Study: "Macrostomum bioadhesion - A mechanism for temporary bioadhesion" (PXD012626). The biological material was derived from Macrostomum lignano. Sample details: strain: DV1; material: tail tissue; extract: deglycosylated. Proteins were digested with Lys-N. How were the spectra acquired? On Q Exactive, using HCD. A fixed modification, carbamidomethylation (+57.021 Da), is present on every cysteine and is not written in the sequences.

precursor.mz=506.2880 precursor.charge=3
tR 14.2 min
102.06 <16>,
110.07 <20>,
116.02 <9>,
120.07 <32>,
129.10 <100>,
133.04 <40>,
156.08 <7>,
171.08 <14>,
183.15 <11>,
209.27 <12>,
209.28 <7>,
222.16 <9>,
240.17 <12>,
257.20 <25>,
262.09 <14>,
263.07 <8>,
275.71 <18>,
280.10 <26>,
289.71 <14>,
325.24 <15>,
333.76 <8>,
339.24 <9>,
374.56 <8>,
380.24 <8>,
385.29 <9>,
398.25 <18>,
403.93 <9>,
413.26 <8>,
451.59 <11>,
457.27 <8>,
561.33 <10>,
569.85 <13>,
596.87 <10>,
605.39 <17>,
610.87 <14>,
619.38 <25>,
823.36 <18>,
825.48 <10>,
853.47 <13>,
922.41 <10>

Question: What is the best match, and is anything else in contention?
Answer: KKKPIVCRQVCT
Confidence: 0.99
Competing matches: none

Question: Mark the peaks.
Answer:
  120.07 y1
  280.10 y2
  823.36 y6
  257.20 b2
  129.10 b2++
  385.29 b3
  569.85 b9++
  619.38 b10++
  102.06 y1-H2O
  262.09 y2-H2O
  240.17 b2-NH3
  289.71 b5-NH3++
  339.24 b6-NH3++
  561.33 b9-NH3++
  610.87 b10-NH3++
  133.04 imm. C(cam)

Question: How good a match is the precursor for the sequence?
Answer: Theoretical m/z = 506.2865, thus error = +2.9 ppm.

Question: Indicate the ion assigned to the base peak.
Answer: The signal at m/z 129.10 is annotated b2++: the first 2 residues (KK), charge 2+.

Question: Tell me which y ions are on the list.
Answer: y1, y2 and y6.